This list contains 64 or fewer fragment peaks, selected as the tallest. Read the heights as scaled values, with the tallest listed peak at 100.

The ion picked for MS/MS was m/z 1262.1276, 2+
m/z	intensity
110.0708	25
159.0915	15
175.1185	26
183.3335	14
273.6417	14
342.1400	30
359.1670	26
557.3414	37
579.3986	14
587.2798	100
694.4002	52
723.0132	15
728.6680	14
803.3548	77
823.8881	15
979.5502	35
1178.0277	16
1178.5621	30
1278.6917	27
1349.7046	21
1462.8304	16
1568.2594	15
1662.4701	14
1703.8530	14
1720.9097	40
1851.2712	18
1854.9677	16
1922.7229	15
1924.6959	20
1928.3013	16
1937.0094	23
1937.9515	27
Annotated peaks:
y1 175.1185
y5 557.3414
y6 694.4002
y8 979.5502
y11 1278.6917
y13 1462.8304
y15 1720.9097
y17 1937.0094
b3 359.1670
b5 587.2798
b7 803.3548
b3-NH3 342.1400
H immonium 110.0708
W immonium 159.0915
Peptide: SRDIDTDEELAAVEWVHPTAIR [strong]
Formula: C109H171N31O38 | Calculated monoisotopic mass: 2522.2401 Da | Precursor mass error: +0.2 ppm | Bonds covered: 9 of 21 | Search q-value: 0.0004 | Taxon: Haloferax volcanii | Measured neutral mass: 2522.241 Da | Order not fixed by the main ion series: S1-D3, I4-D5, T6-D7, L10-A11, A12-E14, W15-V16, P18-I21

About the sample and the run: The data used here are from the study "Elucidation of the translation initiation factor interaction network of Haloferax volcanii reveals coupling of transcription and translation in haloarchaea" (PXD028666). The biological material was derived from Haloferax volcanii. The study maps the protein-protein interaction network of archaeal translation initiation factors and RNA polymerase subunits in Haloferax volcanii. N-terminally His6-tagged baits were overproduced in deletion or wild-type strains, affinity isolated under high salt, and co-isolated proteins identified by LC-MS/MS, with DHFR-overproducing and empty-vector strains as negative controls, in three biological replicates. Recorded for this sample: material: cytoplasmic extract, nickel affinity eluate; extract: His6-tag co-affinity isolation, tryptic digest. For digestion, trypsin was used. Mass spectrometer LTQ Orbitrap Velos, fragmentation HCD.